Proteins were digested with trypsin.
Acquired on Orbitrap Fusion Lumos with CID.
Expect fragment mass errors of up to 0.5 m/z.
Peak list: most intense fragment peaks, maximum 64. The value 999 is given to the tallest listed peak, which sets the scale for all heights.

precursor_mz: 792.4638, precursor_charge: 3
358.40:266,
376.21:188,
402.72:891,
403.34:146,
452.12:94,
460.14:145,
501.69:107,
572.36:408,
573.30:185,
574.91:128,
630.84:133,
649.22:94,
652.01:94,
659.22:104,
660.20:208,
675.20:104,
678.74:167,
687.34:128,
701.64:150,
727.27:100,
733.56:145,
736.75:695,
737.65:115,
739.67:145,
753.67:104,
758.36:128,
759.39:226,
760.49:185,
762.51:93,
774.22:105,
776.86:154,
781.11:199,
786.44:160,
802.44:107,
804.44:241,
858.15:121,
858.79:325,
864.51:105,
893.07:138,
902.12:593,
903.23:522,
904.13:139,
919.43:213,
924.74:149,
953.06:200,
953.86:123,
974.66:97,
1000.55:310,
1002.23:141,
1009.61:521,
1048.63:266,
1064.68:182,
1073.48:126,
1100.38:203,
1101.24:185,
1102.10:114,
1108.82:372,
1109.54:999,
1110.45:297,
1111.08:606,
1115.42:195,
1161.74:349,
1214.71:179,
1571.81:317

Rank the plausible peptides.
[+229.1629]-QSQSQDVLVLEDAK[+229.1629]K[+229.1629]
P(correct): 99%

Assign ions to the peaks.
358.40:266 ?,
376.21:188 y1+,
402.72:891 y3++,
403.34:146 ?,
452.12:94 ?,
460.14:145 ?,
501.69:107 b7++,
572.36:408 ?,
573.30:185 ?,
574.91:128 ?,
630.84:133 y7++,
649.22:94 ?,
652.01:94 ?,
659.22:104 ?,
660.20:208 b4+,
675.20:104 ?,
678.74:167 ?,
687.34:128 y8++,
701.64:150 ?,
727.27:100 ?,
733.56:145 y2+,
736.75:695 y9++,
737.65:115 ?,
739.67:145 ?,
753.67:104 ?,
758.36:128 ?,
759.39:226 ?,
760.49:185 ?,
762.51:93 ?,
774.22:105 ?,
776.86:154 ?,
781.11:199 ?,
786.44:160 ?,
802.44:107 ?,
804.44:241 y3+,
858.15:121 ?,
858.79:325 y11++,
864.51:105 ?,
893.07:138 y12-H2O++,
902.12:593 y12++,
903.23:522 ?,
904.13:139 ?,
919.43:213 y4+,
924.74:149 ?,
953.06:200 ?,
953.86:123 ?,
974.66:97 ?,
1000.55:310 b14++,
1002.23:141 b7+,
1009.61:521 y14++,
1048.63:266 y5+,
1064.68:182 ?,
1073.48:126 ?,
1100.38:203 ?,
1101.24:185 ?,
1102.10:114 ?,
1108.82:372 ?,
1109.54:999 ?,
1110.45:297 ?,
1111.08:606 ?,
1115.42:195 b8+,
1161.74:349 y6+,
1214.71:179 b9+,
1571.81:317 b12+

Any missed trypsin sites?
n = 1; after K14.

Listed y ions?
y1, y2, y3, y4, y5, y6, y7, y8, y9, y11, y12 and y14.

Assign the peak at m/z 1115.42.
Assignment for m/z 1115.42: b8+, i.e. the first 8 residues (QSQSQDVL), charge 1+.